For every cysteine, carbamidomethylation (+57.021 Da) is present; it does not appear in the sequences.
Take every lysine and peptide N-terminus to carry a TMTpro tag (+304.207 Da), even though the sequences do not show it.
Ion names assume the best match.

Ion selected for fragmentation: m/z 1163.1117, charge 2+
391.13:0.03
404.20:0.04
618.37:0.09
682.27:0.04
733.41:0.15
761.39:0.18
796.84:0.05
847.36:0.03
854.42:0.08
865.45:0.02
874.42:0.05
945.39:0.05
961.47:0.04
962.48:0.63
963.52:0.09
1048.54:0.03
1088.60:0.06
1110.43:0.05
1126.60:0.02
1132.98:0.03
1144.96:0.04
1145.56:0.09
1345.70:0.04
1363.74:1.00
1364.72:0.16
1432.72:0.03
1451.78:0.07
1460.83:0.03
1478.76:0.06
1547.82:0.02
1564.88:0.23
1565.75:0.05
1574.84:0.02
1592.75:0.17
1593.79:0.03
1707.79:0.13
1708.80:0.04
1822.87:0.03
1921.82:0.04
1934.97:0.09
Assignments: y3 = 391.13; y7 = 761.39; y8 = 874.42; y10 = 1363.74; y10²⁺ = 682.27; y11 = 1478.76; y12 = 1592.75; y12²⁺ = 796.84; y13 = 1707.79; y13²⁺ = 854.42; y14 = 1822.87; y15 = 1921.82; y15²⁺ = 961.47; b1 = 404.20; b3 = 618.37; b4 = 733.41; b5 = 847.36; b6 = 962.48; b8 = 1451.78; b9 = 1564.88; b13 = 1934.97; y10-H2O = 1345.70; y11-H2O = 1460.83; y12-H2O = 1574.84; b6-NH3 = 945.39; b9-NH3 = 1547.82; b6 13C = 963.52; y10 13C = 1364.72; b9 13C = 1565.75; y12 13C = 1593.79; y13 13C = 1708.80
Candidate peptides:
#1 VVDDNDGKLPTGDDTR - 0.99
Theoretical neutral mass: 2324.2105 Da
Precursor error: -0.7 ppm
Cleavages seen: 9 of 15
Protein: Branched-chain amino acid ABC transporter, amino acid-binding protein (KY5_1964, A0A291Q5U5)
Protein's organism: Streptomyces formicae
Measured neutral mass: 2324.209 Da

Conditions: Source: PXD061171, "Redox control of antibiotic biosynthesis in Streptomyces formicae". Organism: Streptomyces formicae. Sample conditions: material: whole-cell biomass; medium: SFM agar; time: 5 days growth. Proteins were cut into peptides with trypsin. Fragmentation by CID; spectra measured on Orbitrap Eclipse. Fragment tolerance: 0.5 m/z.